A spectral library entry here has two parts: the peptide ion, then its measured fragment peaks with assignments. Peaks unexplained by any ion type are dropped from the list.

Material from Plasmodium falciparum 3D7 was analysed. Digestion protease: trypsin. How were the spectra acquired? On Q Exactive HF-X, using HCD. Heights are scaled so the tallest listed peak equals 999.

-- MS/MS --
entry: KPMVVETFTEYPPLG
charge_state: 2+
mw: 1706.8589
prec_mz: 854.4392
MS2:
120.081:89 = imm F
136.076:321 = imm Y
211.144:57 = int. PL
286.176:256 = y3
308.197:78 = int. PPL
328.170:36 = int. PMV
383.230:999 = y4
427.238:18 = int. PMVV
456.268:24 = b4
546.288:21 = y5
555.332:38 = b5
556.280:19 = int. PMVVE
684.374:25 = b6
785.414:35 = b7
932.483:39 = b8
1033.521:30 = b9
1144.575:49 = b10-H2O
1162.586:114 = b10
1297.647:35 = a11
1307.632:39 = b11-H2O
1308.619:25 = b11-NH3
1325.651:187 = b11
Match confidence: confident